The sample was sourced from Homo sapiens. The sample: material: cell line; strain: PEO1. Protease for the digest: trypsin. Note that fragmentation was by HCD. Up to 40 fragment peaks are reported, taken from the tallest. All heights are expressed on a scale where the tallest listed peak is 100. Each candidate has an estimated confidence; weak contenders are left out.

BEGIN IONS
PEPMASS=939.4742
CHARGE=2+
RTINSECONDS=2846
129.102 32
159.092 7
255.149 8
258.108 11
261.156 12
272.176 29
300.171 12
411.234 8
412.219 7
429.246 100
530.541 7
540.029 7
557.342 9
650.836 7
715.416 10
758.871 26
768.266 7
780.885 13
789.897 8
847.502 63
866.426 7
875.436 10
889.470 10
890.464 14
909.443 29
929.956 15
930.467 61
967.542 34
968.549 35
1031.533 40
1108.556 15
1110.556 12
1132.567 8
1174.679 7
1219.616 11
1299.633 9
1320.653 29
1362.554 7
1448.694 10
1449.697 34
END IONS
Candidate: WLQETSKDSSGTKPANK selected as M+1 (fairly confident, 90%)
Mods: none; Cleavages seen: 9 of 16; Species: Homo sapiens
Annotation:
261.16  y2+
429.25  y4+
557.34  y5+
715.42  y7+
889.47  y9+
1219.62  y12+
1320.65  y13+
1449.70  y14+
300.17  b2+
1448.69  b13+
129.10  y1-H2O+
411.23  y4-H2O+
412.22  y4-NH3+
780.89  y15-NH3++
272.18  a2+
929.96  p-H2O++
930.47  p-NH3++
258.11  int. QE
159.09  imm W